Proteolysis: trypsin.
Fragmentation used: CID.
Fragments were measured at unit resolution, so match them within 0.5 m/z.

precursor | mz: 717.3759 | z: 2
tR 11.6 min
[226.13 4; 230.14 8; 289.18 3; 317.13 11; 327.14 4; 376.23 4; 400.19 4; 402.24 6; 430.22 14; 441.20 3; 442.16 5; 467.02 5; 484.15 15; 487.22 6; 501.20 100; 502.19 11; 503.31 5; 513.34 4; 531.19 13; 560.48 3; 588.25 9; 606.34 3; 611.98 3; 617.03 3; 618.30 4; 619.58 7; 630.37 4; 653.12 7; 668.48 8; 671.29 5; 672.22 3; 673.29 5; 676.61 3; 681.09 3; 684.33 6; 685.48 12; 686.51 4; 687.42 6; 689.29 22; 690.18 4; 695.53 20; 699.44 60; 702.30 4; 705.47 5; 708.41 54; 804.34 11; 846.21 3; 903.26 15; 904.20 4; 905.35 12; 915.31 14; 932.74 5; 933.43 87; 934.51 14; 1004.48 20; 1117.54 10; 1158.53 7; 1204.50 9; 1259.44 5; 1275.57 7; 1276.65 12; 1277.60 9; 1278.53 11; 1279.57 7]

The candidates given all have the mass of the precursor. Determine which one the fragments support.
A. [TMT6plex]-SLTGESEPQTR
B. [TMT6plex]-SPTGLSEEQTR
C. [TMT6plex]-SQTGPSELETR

Candidate A.

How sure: 99%
Ion assignments:
y4 501.20
b7 933.43
b5-H2O 699.44
p-H2O 2+ 708.41
a5 689.29
y9 1004.48
y8 903.26
y4-NH3 484.15
b2 430.22
b7-H2O 915.31
b7 isotope 934.51
b3 531.19
y4 isotope 502.19
b6 804.34
b1 317.13
y10 1117.54
b4 588.25
b9 1158.53
a2 402.24
b10 1259.44
y8 isotope 904.20
b3-H2O 513.34
y5 630.37
a1 289.18